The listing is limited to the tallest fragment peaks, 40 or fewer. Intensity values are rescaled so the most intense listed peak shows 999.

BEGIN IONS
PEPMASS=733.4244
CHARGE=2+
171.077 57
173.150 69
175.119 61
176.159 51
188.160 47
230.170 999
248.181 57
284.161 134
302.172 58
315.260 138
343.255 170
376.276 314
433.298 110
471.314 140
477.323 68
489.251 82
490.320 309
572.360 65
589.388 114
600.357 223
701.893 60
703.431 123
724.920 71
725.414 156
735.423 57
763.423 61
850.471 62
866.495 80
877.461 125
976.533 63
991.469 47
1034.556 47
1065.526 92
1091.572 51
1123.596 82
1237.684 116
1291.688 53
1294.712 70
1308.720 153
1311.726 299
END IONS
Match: [TMT6plex]-LQEYNVGGK[TMT6plex]
Match confidence: secure
Mass error: +0.0 ppm | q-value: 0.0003 | Source protein: Large proline-rich protein BAG6 (BAG6, A0A8C0MI66) | Precursor neutral mass: 1464.834 Da | Order not fixed by the main ion series: none
Ion assignments: 230.170 whole tag; 376.276 y1; 490.320 y3; 600.357 b3; 343.255 b1; 471.314 b2; 315.260 a1; 877.461 b5; 703.431 y5; 589.388 y4; 433.298 y2; 1123.596 y8; 866.495 y6; 724.920 parent-NH3²⁺; 572.360 a3; 976.533 b6; 763.423 b4; 735.423 a4

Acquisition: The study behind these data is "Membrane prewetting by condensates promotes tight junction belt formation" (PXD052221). The sample was prepared from Canis lupus familiaris. The sample: strain: MDCK-II. Cleavage enzyme: trypsin. Which instrument? Orbitrap Fusion Lumos.